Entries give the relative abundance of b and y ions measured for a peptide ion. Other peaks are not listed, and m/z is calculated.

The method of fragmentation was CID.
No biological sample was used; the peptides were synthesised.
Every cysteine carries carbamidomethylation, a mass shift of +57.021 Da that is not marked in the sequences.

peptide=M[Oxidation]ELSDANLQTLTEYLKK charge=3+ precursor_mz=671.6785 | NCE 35
275.208  1 "y2+"
277.085  8 "b2+"
388.292  1 "y3+"
390.169  14 "b3+"
391.226  3 "y6++"
447.768  1 "y7++"
477.201  2 "b4+"
498.292  1 "y8++"
551.355  4 "y4+"
562.322  2 "y9++"
592.228  1 "b5+"
618.864  3 "y10++"
663.265  1 "b6+"
675.885  1 "y11++"
680.398  1 "y5+"
711.404  17 "y12++"
768.917  17 "y13++"
777.308  3 "b7+"
781.445  6 "y6+"
812.433  100 "y14++"
868.975  86 "y15++"
890.392  1 "b8+"
894.529  3 "y7+"
933.496  9 "y16++"
933.961  9 "b16++"
995.577  7 "y8+"
1018.451  1 "b9+"
1119.499  1 "b10+"
1123.636  3 "y9+"
1232.583  1 "b11+"
1236.720  1 "y10+"
1333.630  1 "b12+"
1350.763  1 "y11+"
1421.800  1 "y12+"
1462.673  1 "b13+"
1623.859  1 "y14+"
1625.736  1 "b14+"
1738.820  1 "b15+"

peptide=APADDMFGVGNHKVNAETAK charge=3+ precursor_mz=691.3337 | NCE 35
218.150  1 "y2+"
240.134  2 "b3+"
260.142  1 "y5++"
317.164  1 "y6++"
319.198  4 "y3+"
355.161  6 "b4+"
430.745  2 "y8++"
448.240  1 "y4+"
470.188  6 "b5+"
499.275  6 "y9++"
519.277  3 "y5+"
556.296  3 "y10++"
584.807  9 "y11++"
601.229  2 "b6+"
606.759  2 "b12++"
633.320  6 "y6+"
634.341  4 "y12++"
662.852  32 "y13++"
720.340  3 "b14++"
732.389  13 "y7+"
736.386  27 "y14++"
748.297  3 "b7+"
777.362  1 "b15++"
801.906  28 "y15++"
805.319  2 "b8+"
812.880  1 "b16++"
859.420  30 "y16++"
860.484  10 "y8+"
877.402  5 "b17++"
904.387  3 "b9+"
916.933  45 "y17++"
927.926  8 "b18++"
952.452  100 "y18++"
961.408  1 "b10+"
963.444  2 "b19++"
997.543  1 "y9+"
1000.978  9 "y19++"
1075.451  1 "b11+"
1111.585  1 "y10+"
1168.607  1 "y11+"
1212.510  1 "b12+"
1267.675  1 "y12+"
1324.697  1 "y13+"
1340.605  1 "b13+"
1439.674  1 "b14+"
1553.717  1 "b15+"

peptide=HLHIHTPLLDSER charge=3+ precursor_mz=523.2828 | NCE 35
175.119  9 "y1+"
196.100  1 "y3++"
251.150  51 "b2+"
304.162  2 "y2+"
310.156  2 "y5++"
319.680  21 "b5++"
366.698  2 "y6++"
370.204  91 "b6++"
388.209  8 "b3+"
391.194  41 "y3+"
415.224  97 "y7++"
465.748  28 "y8++"
475.272  19 "b8++"
501.293  36 "b4+"
506.221  64 "y4+"
531.814  6 "b9++"
534.278  5 "y9++"
589.327  17 "b10++"
590.820  10 "y10++"
619.305  45 "y5+"
632.844  2 "b11++"
638.352  24 "b5+"
659.349  53 "y11++"
697.365  10 "b12++"
715.891  15 "y12++"
732.389  14 "y6+"
739.400  42 "b6+"
829.441  100 "y7+"
836.453  3 "b7+"
930.489  12 "y8+"
949.537  2 "b8+"
1067.548  3 "y9+"
1180.632  1 "y10+"

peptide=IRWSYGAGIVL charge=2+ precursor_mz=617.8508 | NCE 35
231.170  17 "y2+"
270.192  4 "b2+"
344.254  1 "y3+"
382.198  1 "b6++"
401.276  2 "y4+"
446.227  4 "b8++"
456.272  2 "b3+"
472.313  1 "y5+"
502.769  44 "b9++"
529.334  5 "y6+"
543.304  24 "b4+"
552.303  100 "b10++"
561.309  2 "y10++"
692.398  2 "y7+"
706.367  6 "b5+"
763.389  1 "b6+"
779.430  1 "y8+"
834.426  10 "b7+"
891.447  9 "b8+"
965.509  4 "y9+"
1004.531  59 "b9+"
1103.600  4 "b10+"
1121.610  1 "y10+"

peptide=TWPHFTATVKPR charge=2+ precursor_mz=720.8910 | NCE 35
272.172  2 "y2+"
288.134  1 "b2+"
336.214  1 "y6++"
385.187  1 "b3+"
400.267  2 "y3+"
421.203  1 "b7++"
460.272  1 "y8++"
499.335  1 "y4+"
521.261  2 "b9++"
522.246  1 "b4+"
528.801  3 "y9++"
577.327  100 "y10++"
585.309  1 "b10++"
600.383  4 "y5+"
669.314  2 "b5+"
670.367  2 "y11++"
671.420  3 "y6+"
770.362  1 "b6+"
772.468  8 "y7+"
841.399  1 "b7+"
919.536  12 "y8+"
942.447  1 "b8+"
1041.515  2 "b9+"
1056.595  2 "y9+"
1153.648  8 "y10+"
1169.610  1 "b10+"
1266.663  1 "b11+"

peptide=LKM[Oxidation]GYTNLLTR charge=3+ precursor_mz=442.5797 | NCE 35
175.119  4 "y1+"
195.114  2 "b3++"
195.129  2 "y3++"
242.186  5 "b2+"
251.671  5 "y4++"
276.167  48 "y2+"
305.157  3 "b5++"
308.692  4 "y5++"
355.681  5 "b6++"
359.216  5 "y6++"
389.222  100 "b3+"
389.251  100 "y3+"
412.702  14 "b7++"
469.244  39 "b8++"
469.259  39 "y8++"
502.335  26 "y4+"
525.786  7 "b9++"
542.776  14 "y9++"
576.310  2 "b10++"
606.824  8 "y10++"
609.307  5 "b5+"
616.378  11 "y5+"
710.354  5 "b6+"
717.425  2 "y6+"
824.397  7 "b7+"
880.489  1 "y7+"
937.481  2 "b8+"
937.510  2 "y8+"
1050.565  1 "b9+"
1084.546  1 "y9+"

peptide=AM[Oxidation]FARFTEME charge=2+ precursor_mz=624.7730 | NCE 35
219.080  5 "b2+"
279.101  30 "y2+"
297.147  1 "b5++"
366.148  5 "b3+"
370.681  1 "b6++"
408.144  7 "y3+"
421.205  2 "b7++"
437.185  3 "b4+"
442.203  1 "y7++"
485.726  37 "b8++"
509.191  8 "y4+"
515.737  12 "y8++"
551.246  100 "b9++"
589.254  11 "y9++"
593.286  43 "b5+"
656.260  6 "y5+"
740.355  11 "b6+"
812.361  10 "y6+"
841.403  27 "b7+"
883.398  12 "y7+"
970.445  79 "b8+"
1030.466  24 "y8+"
1101.486  29 "b9+"

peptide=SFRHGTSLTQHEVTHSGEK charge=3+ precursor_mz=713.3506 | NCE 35
235.108  1 "b2+"
264.638  1 "b4++"
276.155  3 "y2+"
279.138  1 "y5++"
293.148  1 "b5++"
333.177  9 "y3+"
343.672  1 "b6++"
379.196  1 "y7++"
387.188  6 "b7++"
391.209  12 "b3+"
420.209  25 "y4+"
443.717  7 "y8++"
443.730  7 "b8++"
494.254  14 "b9++"
512.246  49 "y9++"
528.268  7 "b4+"
557.268  20 "y5+"
558.283  34 "b10++"
576.276  9 "y10++"
585.289  5 "b5+"
658.315  44 "y6+"
683.341  18 "y12++"
691.334  100 "b12++"
726.857  7 "y13++"
740.868  31 "b13++"
757.384  50 "y7+"
773.369  6 "b7+"
777.381  3 "y14++"
791.392  10 "b14++"
859.922  17 "b15++"
874.422  21 "y16++"
886.427  66 "y8+"
886.453  66 "b8+"
903.438  19 "b16++"
931.948  15 "b17++"
952.472  7 "y17++"
987.501  26 "b9+"
1023.485  37 "y9+"
1115.559  39 "b10+"
1151.544  4 "y10+"
1252.592  4 "y11+"
1252.618  4 "b11+"
1381.661  1 "b12+"
1452.708  1 "y13+"
1480.729  1 "b13+"
1805.868  1 "b16+"